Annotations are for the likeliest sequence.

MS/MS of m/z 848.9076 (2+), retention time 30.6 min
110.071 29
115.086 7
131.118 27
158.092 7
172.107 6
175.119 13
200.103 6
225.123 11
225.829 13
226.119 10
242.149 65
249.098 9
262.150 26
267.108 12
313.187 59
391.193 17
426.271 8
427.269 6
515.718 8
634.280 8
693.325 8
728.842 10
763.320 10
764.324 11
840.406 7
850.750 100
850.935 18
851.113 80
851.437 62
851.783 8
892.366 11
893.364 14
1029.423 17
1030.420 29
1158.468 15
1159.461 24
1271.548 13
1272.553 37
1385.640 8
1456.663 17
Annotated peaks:
175.119	y1
262.150	y2
391.193	y3
634.280	y5
763.320	y6
892.366	y7
1029.423	y8
1158.468	y9
1271.548	y10
242.149	b2
313.187	b3
426.271	b4
158.092	y1-NH3
225.123	b2-NH3
110.071	imm H
Proposed peptides:
1. LQAILEHEEQDESR (confident, 99%)
Precursor error: -3.4 ppm; Intensity explained: 36%; Backbone bonds with an ion: 11 of 13; From protein: SWI/SNF-related matrix-associated actin-dependent regulator of chromatin subfamily A member 4 (SMARCA4, P51532); Residues: 1247-1260; Organism: Homo sapiens; Order not shown by the fragments: L1-Q2, Q10-D11

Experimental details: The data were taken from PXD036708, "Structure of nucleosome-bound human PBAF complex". Species sampled: Homo sapiens. Sample details: strain: Expi293F; material: purified recombinant PBAF complex bound to acetylated nucleosome; treatment: DSS cross-linking with ADP-BeF3. The peptides come from proteins digested with trypsin. The mass spectrometer used was Q Exactive, with HCD as the fragmentation method.